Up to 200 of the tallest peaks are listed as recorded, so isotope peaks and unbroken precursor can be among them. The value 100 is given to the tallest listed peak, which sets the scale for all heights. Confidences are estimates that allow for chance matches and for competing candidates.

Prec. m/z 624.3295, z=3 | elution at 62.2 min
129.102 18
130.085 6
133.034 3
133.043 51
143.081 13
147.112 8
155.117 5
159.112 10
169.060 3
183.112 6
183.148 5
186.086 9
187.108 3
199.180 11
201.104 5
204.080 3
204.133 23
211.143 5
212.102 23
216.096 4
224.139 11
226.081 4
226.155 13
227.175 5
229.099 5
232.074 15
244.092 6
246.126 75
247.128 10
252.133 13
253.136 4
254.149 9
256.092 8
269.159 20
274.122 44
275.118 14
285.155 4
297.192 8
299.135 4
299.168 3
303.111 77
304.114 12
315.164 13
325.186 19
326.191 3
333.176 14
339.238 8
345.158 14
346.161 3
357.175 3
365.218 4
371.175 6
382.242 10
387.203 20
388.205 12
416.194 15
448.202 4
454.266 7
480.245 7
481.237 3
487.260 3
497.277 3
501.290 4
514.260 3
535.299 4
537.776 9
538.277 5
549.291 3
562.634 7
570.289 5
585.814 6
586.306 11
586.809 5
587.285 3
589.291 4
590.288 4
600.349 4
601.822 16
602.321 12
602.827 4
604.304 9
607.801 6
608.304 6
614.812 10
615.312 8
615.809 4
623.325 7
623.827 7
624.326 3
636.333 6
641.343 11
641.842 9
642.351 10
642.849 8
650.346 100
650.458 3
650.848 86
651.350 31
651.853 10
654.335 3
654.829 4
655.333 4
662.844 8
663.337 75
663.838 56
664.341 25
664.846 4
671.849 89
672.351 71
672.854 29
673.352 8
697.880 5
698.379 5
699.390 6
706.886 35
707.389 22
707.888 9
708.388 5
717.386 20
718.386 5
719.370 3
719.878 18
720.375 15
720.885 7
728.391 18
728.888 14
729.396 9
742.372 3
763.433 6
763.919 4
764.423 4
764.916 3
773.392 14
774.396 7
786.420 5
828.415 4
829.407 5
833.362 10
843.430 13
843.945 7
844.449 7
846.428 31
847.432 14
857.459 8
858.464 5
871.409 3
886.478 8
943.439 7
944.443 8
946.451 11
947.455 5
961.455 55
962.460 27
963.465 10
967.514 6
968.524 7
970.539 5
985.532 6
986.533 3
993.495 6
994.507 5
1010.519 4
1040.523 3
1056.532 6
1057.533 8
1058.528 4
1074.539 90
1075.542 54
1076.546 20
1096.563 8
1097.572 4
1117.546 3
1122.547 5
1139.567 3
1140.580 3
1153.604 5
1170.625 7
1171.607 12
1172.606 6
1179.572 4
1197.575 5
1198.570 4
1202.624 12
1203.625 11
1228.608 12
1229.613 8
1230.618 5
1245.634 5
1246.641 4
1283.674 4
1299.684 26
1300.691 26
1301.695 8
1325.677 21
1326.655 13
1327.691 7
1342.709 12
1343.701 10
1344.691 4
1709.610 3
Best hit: no peptide assigned

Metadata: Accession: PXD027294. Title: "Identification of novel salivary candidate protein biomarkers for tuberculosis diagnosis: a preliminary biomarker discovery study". The sample analysed here came from Homo sapiens. Sample conditions: material: saliva. Enzyme: trypsin. The mass spectrometer used was Q Exactive, with HCD as the fragmentation method.